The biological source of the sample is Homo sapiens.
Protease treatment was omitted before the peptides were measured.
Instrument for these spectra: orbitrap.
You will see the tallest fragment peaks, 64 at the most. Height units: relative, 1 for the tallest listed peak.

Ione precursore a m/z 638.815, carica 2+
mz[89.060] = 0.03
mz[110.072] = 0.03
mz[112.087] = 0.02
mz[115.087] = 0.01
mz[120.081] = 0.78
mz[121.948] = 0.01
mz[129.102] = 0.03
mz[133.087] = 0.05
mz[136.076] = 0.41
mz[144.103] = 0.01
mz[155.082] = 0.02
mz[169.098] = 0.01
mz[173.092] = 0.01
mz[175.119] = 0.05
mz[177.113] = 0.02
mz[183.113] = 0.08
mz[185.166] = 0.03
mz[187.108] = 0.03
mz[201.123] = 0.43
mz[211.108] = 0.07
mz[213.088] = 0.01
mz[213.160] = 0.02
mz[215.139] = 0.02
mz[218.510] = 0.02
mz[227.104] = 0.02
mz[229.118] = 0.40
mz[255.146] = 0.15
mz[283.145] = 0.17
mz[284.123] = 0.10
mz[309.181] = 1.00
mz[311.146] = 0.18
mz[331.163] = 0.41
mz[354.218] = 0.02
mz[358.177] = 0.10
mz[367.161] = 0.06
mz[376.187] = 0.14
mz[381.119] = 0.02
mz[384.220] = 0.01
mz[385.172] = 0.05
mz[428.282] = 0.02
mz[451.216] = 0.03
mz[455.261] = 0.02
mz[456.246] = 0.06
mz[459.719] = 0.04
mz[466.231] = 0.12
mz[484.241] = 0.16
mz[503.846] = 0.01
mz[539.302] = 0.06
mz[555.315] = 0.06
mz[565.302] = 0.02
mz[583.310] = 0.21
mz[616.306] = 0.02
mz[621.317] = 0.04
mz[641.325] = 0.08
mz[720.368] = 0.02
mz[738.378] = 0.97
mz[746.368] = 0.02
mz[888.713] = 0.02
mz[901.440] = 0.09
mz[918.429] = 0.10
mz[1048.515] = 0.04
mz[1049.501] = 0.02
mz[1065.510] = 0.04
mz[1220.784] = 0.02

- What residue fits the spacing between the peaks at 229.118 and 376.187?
  The step is 147.069; phenylalanine (F) has residue mass 147.068 and matches it.

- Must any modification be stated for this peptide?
  None.

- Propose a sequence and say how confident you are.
  EVFYPGETVVH (near certain, 99%)

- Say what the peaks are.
  imm(H) at 110.07; imm(F) at 120.08; imm(Y) at 136.08; int(PG) at 155.08; a2 at 201.12; b2-H2O at 211.11; b2 at 229.12; y2 at 255.15; int(PGE) at 284.12; y3 at 354.22; b3-H2O at 358.18; b3 at 376.19; int(PGET) at 385.17; y4 at 455.26; int(PGETV) at 484.24; int(PGETVV) at 583.31; y6 at 641.33; y7-H2O at 720.37; y7 at 738.38; y8 at 901.44; y9 at 1048.52

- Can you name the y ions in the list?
  y2, y3, y4, y6, y7, y8 and y9.

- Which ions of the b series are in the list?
  b2 and b3.

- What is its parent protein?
  Sigma non-opioid intracellular receptor 1 (SIGMAR1, Q99720), residues 144 to 154.